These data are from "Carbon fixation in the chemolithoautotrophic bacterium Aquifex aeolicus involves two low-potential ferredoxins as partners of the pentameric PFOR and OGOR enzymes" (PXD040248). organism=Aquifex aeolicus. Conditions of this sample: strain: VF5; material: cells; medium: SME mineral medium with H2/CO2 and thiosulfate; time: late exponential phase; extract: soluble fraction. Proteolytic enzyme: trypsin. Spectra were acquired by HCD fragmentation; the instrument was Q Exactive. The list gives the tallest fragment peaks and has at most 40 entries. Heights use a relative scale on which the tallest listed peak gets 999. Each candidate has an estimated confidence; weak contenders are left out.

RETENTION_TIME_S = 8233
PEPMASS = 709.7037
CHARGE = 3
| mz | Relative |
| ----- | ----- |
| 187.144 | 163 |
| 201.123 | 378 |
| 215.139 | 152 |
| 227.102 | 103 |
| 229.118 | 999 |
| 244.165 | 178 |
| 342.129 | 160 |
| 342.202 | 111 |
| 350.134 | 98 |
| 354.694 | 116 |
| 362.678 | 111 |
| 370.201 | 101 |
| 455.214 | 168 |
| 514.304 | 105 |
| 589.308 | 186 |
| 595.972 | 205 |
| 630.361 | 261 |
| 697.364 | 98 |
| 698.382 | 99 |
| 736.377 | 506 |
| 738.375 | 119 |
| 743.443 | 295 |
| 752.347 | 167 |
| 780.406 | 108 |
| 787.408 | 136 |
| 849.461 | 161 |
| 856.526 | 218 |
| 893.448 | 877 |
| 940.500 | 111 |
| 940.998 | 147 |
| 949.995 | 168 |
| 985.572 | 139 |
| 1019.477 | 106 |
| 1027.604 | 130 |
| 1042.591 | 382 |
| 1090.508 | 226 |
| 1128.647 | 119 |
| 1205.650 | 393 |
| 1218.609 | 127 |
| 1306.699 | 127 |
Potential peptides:
1) VELPEDILKALEEEC(pam)TPK (confidence 0.35)
Ion assignments:
- y2+, 244.165
- y8+, 1019.477
- y9+, 1090.508
- y10+, 1218.609
- y13++, 780.406
- y15++, 893.448
- y15+++, 595.972
- y16++, 949.995
- b2+, 229.118
- b3+, 342.202
- y16-H2O++, 940.998
- a2+, 201.123
- internal-PE, 227.102
- internal-PED, 342.129
- internal-LPED, 455.214